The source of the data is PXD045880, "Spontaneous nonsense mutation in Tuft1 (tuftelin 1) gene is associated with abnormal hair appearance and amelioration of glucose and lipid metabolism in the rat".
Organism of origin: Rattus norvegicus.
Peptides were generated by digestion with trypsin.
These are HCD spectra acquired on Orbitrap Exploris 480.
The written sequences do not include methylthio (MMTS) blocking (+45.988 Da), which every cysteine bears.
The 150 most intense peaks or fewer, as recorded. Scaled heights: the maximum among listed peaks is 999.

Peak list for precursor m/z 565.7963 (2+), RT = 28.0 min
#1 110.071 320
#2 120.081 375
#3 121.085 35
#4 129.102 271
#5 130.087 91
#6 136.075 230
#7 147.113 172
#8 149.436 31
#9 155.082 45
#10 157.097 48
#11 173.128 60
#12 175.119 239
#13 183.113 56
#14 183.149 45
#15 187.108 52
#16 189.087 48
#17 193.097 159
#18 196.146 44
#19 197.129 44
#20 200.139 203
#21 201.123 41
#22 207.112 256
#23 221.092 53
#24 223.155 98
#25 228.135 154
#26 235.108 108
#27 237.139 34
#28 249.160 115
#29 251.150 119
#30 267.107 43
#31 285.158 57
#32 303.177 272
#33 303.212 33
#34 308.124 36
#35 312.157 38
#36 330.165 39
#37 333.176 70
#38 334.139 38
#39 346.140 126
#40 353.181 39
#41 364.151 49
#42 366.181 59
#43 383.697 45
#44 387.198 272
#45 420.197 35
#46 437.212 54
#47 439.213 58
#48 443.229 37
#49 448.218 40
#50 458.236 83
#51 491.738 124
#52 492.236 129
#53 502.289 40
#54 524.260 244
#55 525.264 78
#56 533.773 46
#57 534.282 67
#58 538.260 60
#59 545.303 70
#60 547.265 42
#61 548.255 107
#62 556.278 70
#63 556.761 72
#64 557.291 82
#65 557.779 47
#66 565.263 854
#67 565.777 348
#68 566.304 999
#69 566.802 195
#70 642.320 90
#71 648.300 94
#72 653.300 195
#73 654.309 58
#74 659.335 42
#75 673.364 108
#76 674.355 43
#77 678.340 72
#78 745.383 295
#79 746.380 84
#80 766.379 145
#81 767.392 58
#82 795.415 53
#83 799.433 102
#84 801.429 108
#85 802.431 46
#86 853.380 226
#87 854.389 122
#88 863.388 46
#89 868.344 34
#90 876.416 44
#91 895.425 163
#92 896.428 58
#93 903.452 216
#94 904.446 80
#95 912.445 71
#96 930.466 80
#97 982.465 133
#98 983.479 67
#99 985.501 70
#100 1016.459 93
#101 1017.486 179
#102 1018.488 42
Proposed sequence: LSEQQELQR
Reliability: 0.99
Competing matches: none close
PTMs: none | Molecular formula: C46H79N15O18 | Theoretical neutral mass: 1129.5728 Da | Error: +4.7 ppm | Matched intensity: 11% | Cleavages seen: 7 of 8 | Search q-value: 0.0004
Annotation: 173.128 (a2), 175.119 (y1), 183.113 (b2-18), 201.123 (b2), 303.177 (y2), 312.157 (b3-18), 330.165 (b3), 545.303 (y4), 673.364 (y5), 912.445 (y7-18), 930.466 (y7), 1017.486 (y8), 1018.488 (y8 13C)